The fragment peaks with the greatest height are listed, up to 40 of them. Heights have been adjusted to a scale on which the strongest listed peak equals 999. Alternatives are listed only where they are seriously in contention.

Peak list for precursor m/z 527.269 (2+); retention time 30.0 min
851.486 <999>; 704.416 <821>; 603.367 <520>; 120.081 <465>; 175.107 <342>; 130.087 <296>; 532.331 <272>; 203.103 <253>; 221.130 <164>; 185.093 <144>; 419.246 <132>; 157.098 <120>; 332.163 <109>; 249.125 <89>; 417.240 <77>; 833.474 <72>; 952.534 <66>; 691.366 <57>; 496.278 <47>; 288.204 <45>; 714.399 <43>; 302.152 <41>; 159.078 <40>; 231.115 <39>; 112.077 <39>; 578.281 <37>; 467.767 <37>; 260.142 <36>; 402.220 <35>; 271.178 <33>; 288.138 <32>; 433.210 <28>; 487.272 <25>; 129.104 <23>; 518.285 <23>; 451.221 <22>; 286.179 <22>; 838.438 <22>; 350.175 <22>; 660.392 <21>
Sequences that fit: {"GGTFINWMK": "highly likely"}
Modified residues: none; Calculated monoisotopic mass: 1052.5113 Da; Intensity explained: 16%; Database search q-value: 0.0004; Source protein: Heme-binding protein A (DEACI_0294, A0A8S0W1P5); Observed mass: 1052.523 Da; Residues whose order the peaks leave open: G1-T3, N6-K9
Assigned peaks: 120.081 = imm(F) | 129.104 = y1-H2O+ | 130.087 = y1-NH3+ | 260.142 = y2-H2O+ | 578.281 = y4+ | 691.366 = y5+ | 838.438 = y6+
Probable second peptide in the scan: TTFTALMLR/2 at m/z 527.29, with 203.103 = b2+ | 288.204 = y2+ | 419.246 = y3+ | 451.221 = b4+ | 532.331 = y4+ | 603.367 = y5+ | 704.416 = y6+ | 851.486 = y7+ | 952.534 = y8+

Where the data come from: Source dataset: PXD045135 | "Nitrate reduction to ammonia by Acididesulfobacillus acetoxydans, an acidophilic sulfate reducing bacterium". The origin of the sample is Acididesulfobacillus acetoxydans. Conditions of this sample: strain: DSM 29876; material: cells; medium: anoxic basal medium with glycerol and yeast extract; time: mid-exponential phase; treatment: nitrate as electron acceptor (20 mM nitrate). Peptides were produced with trypsin as the protease. The mass spectrometer used was Orbitrap Exploris 480, with HCD as the fragmentation method.